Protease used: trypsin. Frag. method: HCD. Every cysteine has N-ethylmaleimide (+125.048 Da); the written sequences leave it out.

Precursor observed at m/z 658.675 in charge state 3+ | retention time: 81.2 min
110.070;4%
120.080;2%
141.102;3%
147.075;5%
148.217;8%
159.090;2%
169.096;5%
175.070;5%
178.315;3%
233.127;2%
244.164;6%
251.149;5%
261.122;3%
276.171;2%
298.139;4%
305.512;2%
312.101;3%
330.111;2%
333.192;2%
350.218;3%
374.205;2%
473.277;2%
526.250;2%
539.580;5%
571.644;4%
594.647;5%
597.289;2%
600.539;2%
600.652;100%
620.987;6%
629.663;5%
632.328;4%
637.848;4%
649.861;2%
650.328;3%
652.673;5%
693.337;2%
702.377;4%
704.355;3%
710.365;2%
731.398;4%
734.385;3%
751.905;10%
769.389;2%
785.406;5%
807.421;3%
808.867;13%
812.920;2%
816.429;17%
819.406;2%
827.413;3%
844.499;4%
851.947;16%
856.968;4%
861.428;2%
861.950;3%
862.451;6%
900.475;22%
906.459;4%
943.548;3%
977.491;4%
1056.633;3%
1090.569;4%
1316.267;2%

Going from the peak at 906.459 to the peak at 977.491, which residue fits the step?
The difference is 71.032, which corresponds to alanine (A), residue mass 71.037.

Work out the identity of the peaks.
y2	333.192
y6	769.389
y7	906.459
y8	977.491
y9	1090.569
y11++	637.848
y12++	702.377
y13++	751.905
y14++	816.429
y15++	851.947
y16++	900.475
y16+++	600.652
y17+++	629.663
b2	175.070
y14-H2O++	807.421
a2	147.075
precursor-H2O+++	652.673
internal-PAE	298.139
internal-PAEVE	526.250
internal-PAEVEA	597.289
immonium H	110.070
immonium W	159.090

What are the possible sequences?
SSPAEVEAILAHELGHWK 99%